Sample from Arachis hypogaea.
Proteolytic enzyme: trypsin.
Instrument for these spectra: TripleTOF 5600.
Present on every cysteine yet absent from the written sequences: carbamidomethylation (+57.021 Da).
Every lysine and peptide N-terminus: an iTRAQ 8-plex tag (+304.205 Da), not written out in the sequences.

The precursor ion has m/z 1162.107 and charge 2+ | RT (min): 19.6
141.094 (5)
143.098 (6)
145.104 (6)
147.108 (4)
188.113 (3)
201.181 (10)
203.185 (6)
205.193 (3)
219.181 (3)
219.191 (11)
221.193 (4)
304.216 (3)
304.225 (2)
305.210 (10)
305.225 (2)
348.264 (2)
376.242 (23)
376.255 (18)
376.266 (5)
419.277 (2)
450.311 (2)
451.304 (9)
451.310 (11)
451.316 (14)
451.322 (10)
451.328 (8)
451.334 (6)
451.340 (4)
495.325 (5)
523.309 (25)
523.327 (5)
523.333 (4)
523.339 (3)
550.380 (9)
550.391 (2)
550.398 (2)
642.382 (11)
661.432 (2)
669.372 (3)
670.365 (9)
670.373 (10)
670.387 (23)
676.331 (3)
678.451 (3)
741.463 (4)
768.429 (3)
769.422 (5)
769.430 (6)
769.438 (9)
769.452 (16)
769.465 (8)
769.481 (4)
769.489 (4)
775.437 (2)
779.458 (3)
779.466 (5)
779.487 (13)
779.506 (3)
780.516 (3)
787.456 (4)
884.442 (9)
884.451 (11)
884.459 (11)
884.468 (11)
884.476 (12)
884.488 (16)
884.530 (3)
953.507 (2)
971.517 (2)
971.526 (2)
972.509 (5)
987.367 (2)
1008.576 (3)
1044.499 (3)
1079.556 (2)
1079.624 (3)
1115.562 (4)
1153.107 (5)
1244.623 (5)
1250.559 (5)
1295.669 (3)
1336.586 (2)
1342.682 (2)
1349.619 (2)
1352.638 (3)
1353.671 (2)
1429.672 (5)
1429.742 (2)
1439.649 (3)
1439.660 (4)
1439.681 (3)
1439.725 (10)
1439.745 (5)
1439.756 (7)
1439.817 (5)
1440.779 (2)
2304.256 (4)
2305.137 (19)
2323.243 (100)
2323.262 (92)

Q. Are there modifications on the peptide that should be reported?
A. Yes. Modification(s): deamidation on N5.

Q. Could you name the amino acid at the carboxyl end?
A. Lysine, symbol K.

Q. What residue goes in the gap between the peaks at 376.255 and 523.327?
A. The gap comes to 147.072. The residue that fits is phenylalanine (F), residue mass 147.068.

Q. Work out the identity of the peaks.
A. 451.316: y(1) +K, 550.391: y(2) +V, 678.451: y(3) +Q, 779.487: y(4) +T, 1008.576: y(6) +ND, 1295.669: y(9) +SEA, 1439.725: y(11) +SG, 376.255: b(1) +A, 523.327: b(2) +F, 670.387: b(3) +F, 769.452: b(4) +V, 884.476: b(5) +N(+0.98), 971.517: b(6) +S, 1115.562: b(8) +GS, 1244.623: b(9) +E, 1429.672: b(11) +AN, 661.432: y(3)-NH3, 953.507: b(6)-H2O, 495.325: a(2), 642.382: a(3), 741.463: a(4), 1153.107: precursor-H2O++, 305.210: tag ion

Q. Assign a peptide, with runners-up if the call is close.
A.
* AFFVN(+0.98)SGSEANDTQVK: 99%

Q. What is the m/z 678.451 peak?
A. The peak at m/z 678.451 comes from y(3), that is, the last 3 residues (QVK), charge 1+.

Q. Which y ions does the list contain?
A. y1, y2, y3, y4, y6, y9 and y11.

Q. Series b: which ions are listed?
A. b1, b2, b3, b4, b5, b6, b8, b9 and b11.